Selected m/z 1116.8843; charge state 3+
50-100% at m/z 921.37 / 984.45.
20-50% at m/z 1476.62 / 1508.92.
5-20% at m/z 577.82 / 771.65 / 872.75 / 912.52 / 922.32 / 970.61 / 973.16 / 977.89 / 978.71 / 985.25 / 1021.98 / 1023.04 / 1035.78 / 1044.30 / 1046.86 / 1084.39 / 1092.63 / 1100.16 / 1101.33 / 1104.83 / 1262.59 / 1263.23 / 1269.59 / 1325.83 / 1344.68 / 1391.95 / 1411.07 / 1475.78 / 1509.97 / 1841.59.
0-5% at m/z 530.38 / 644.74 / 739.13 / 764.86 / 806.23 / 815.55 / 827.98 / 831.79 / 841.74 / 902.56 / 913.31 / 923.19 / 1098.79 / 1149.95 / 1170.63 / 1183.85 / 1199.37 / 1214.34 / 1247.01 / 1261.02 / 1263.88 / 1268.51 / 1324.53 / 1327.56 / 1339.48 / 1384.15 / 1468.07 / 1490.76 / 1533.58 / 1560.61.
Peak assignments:
mz,ion
530.38,y(4)
771.65,y(6) +LQ
1035.78,y(8) +TY
1391.95,y(11) +ENL
815.55,y(13)++ +TH
872.75,y(14)++ +N
921.37,y(15)++ +P
1384.15,y(23)++
1475.78,y(25)++ +PS
984.45,y(25)+++
1533.58,y(26)++ +D
1508.92,b(14)
1044.30,b(19)++
1101.33,b(20)++ +N
1490.76,b(14)-H2O
970.61,b(18)-H2O++
1199.37,b(22)-H2O++
1509.97,b(14) isotope
Assignment: VLADPSDDTKGFFDPNTHENLTYLQLLER, probability 99%
PTMs: none | Molecular formula: C149H226N38O50 | Theoretical neutral mass: 3347.6310 Da | Precursor error: +0.0 ppm | Explained intensity: 52% | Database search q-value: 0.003 | Source protein: Plectin (PLEC, Q15149) | Residues: 2979-3007 | Taxon: Homo sapiens

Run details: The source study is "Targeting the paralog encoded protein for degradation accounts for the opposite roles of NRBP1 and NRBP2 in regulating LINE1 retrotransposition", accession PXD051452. The biological source of the sample is Homo sapiens. The sample: strain: MCF-7; material: cells; extract: immunoprecipitate, in-gel trypsin digest. The proteins were cleaved with trypsin. Fragment m/z values are accurate only to about 0.5.